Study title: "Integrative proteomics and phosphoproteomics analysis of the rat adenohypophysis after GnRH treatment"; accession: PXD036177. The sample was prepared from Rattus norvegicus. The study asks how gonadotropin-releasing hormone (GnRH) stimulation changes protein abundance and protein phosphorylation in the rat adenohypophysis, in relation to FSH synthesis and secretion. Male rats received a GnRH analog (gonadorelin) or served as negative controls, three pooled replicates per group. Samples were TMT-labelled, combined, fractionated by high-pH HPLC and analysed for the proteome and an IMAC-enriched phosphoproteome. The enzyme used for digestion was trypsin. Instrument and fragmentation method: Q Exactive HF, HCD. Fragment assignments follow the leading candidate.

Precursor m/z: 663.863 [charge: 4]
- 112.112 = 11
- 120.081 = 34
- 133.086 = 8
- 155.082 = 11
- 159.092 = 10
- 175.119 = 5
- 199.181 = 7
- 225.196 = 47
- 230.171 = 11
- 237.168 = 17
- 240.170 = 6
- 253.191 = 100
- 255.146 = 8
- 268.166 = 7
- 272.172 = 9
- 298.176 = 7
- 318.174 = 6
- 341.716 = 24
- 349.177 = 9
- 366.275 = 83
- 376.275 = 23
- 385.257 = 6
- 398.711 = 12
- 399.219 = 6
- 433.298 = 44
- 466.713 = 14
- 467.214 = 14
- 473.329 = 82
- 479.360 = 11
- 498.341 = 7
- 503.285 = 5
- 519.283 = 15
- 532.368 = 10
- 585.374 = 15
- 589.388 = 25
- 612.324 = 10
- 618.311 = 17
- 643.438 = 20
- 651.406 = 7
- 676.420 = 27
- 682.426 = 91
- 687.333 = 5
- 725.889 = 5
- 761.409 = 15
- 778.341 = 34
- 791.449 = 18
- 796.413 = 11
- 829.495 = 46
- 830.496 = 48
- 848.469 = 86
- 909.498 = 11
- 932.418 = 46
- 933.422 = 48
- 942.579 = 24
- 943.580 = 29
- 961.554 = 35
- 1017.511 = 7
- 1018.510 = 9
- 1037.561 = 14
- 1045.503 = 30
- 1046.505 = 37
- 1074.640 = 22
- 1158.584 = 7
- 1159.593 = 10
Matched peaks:
376.275,y(1) +K[TMT6plex]
473.329,y(2) +P
237.168,y(2)²⁺
643.438,y(4) +GL
349.177,b(4)²⁺
796.413,b(5) +V
398.711,b(5)²⁺
909.498,b(6) +I
1037.561,b(7) +Q
519.283,b(7)²⁺
612.324,b(8)²⁺ +W
725.889,b(10)²⁺ +LN
761.409,b(11)²⁺ +A
159.092,W immonium
230.171,tag ion
Candidates:
1) [TMT6plex]-HTDNVIQWLNAMDEIGLPK[TMT6plex] [99%]
Mods: a TMT 6/10/11-plex tag on the N-terminus and a TMT 6/10/11-plex tag on K19
Molecular formula: C113[13C]8H192N28[15N]2O34S
Calculated monoisotopic mass: 2651.4147 Da
Matched intensity: 18%
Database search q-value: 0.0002
Protein match: IQ motif containing GTPase activating protein 1 (Iqgap1, A0A8I6AJK7)
Location: 231-249
Protein's organism: Rattus norvegicus